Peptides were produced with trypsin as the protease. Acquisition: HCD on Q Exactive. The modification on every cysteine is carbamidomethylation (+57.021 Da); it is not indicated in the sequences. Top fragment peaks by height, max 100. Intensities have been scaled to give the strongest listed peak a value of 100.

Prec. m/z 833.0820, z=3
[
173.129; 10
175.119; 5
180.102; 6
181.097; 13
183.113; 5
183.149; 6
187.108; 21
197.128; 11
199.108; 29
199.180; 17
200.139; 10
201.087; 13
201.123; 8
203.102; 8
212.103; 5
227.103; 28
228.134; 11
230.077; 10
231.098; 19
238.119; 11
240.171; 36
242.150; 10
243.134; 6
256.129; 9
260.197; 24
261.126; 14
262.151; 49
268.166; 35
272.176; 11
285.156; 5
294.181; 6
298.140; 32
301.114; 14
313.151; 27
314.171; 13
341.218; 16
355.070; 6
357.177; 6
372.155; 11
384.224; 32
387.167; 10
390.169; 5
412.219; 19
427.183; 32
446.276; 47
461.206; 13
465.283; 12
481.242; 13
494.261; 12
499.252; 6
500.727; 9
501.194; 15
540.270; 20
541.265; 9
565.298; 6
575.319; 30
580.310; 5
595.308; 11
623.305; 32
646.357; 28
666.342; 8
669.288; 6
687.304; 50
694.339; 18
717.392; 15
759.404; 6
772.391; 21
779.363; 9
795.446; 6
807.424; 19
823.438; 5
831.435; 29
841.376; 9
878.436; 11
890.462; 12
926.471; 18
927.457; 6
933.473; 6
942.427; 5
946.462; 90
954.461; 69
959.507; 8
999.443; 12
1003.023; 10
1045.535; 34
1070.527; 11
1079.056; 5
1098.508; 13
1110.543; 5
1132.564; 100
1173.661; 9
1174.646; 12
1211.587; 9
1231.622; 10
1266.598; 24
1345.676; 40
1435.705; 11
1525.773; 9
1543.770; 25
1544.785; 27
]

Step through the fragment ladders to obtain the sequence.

The precursor appears at m/z 833.0820 with charge 3+; its neutral mass is 2496.224 Da.

y-ion ladder, read starting at the C-terminus, from H2O plus a proton (19.018):
y2 260.197: +241.179 = perhaps K + L/I (order unknown)
y3 446.276: +186.079 = W
y4 575.319: +129.043 = E
y5 646.357: +71.038 = A
y6 717.392: +71.035 = A
y7 831.435: +114.043 = N
y8 946.462: +115.027 = D
y9 1045.535: +99.073 = V
y10 1132.564: +87.029 = S
y11 1231.622: +99.058 = V
y 1345.676: +114.054 = maybe N, or G + G
y 1543.770: +198.094 = perhaps P + T (order unknown)
How far from the last y ion to MH+? 953.46 = an open gap

b ladder from the N-terminus, baseline proton = 1.007:
b 268.166: +267.159 = an open gap
b 494.261: +226.095 = perhaps E + P (order unknown)
b 565.298: +71.037 = A
b 694.339: +129.041 = E
b 807.424: +113.085 = L/I
b 954.461: +147.037 = M(+15.99)
b 1266.598: +312.137 = an open gap

Together the steps give {267.159}{226.095}AELM(ox){198.094}{114.054}VSVDNAAEW{241.179}, with each open stretch written as its mass. L stands for leucine or isoleucine, which have the same mass.

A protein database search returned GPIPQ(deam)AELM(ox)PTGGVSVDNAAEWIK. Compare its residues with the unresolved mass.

GPI weighs 267.158, for the gap of 267.159.
PQ(deam) weighs 226.095, for the gap of 226.095.
PT weighs 198.100, for the gap of 198.094.
GG weighs 114.043, for the gap of 114.054.
IK weighs 241.179, for the gap of 241.179.
Whole peptide: calculated 2496.221 Da, measured 2496.224.

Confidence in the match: 98%
Peak labels: 181.097 (PT-H2O internal), 187.108 (VS internal), 199.108 (PT internal), 201.087 (Q(deam)A internal), 227.103 (PQ(deam) internal), 230.077 (DN internal), 238.119 (PTG-H2O internal), 240.171 (a3), 243.134 (EL internal), 256.129 (PTG internal), 260.197 (y2), 261.126 (LM(ox) internal), 268.166 (b3), 298.140 (PQ(deam)A internal), 301.114 (DNA internal), 313.151 (PTGG internal), 314.171 (AEL internal), 387.167 (AEW internal), 390.169 (ELM(ox) internal), 412.219 (PTGGV internal), 427.183 (PQ(deam)AE internal), 446.276 (y3), 461.206 (AELM(ox) internal), 494.261 (b5), 499.252 (PTGGVS internal), 540.270 (PQ(deam)AEL internal), 565.298 (b6), 575.319 (y4), 646.357 (y5), 666.342 (a7), 687.304 (PQ(deam)AELM(ox) internal), 694.339 (b7), 717.392 (y6), 772.391 (y15²⁺), 807.424 (b8), 831.435 (y7), 890.462 (b9-CH4SO), 926.471 (a9), 946.462 (y8), 954.461 (b9), 1045.535 (y9), 1132.564 (y10), 1231.622 (y11), 1266.598 (b13), 1345.676 (y13), 1525.773 (y15-H2O), 1543.770 (y15), 1544.785 (y15 iso1)